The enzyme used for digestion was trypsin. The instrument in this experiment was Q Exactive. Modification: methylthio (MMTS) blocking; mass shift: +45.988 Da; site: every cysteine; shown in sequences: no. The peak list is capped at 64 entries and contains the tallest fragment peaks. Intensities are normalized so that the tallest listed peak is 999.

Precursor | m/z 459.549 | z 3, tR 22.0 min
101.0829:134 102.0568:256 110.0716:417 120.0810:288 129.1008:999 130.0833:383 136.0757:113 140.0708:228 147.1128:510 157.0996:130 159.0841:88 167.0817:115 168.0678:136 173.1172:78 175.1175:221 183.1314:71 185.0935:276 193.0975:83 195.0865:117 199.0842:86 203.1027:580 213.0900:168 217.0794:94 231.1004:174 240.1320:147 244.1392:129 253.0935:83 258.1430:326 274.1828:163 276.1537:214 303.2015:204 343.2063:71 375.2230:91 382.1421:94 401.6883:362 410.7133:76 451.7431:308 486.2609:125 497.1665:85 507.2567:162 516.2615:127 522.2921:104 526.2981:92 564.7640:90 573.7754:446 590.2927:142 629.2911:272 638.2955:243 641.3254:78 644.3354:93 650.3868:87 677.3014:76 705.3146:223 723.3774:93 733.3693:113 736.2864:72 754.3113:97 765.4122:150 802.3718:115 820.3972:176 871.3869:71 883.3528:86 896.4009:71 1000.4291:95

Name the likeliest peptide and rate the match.
TEDEHDKFVEK
Chance of being right: 99%
Alternative assignments: none close

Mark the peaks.
129.1008 (y1-H2O) | 203.1027 (a2) | 147.1128 (y1) | 573.7754 (y9^2) | 110.0716 (imm. H) | 258.1430 (y2-H2O) | 451.7431 (y7^2) | 120.0810 (imm. F) | 629.2911 (y10-H2O^2) | 638.2955 (y10^2) | 276.1537 (y2) | 231.1004 (b2) | 213.0900 (b2-H2O) | 507.2567 (y8-H2O^2) | 765.4122 (y6) | 516.2615 (y8^2) | 522.2921 (y4) | 375.2230 (y3) | 564.7640 (y9-H2O^2) | 650.3868 (y5) | 497.1665 (internal-DEHD) | 253.0935 (internal-HD)

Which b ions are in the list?
b2.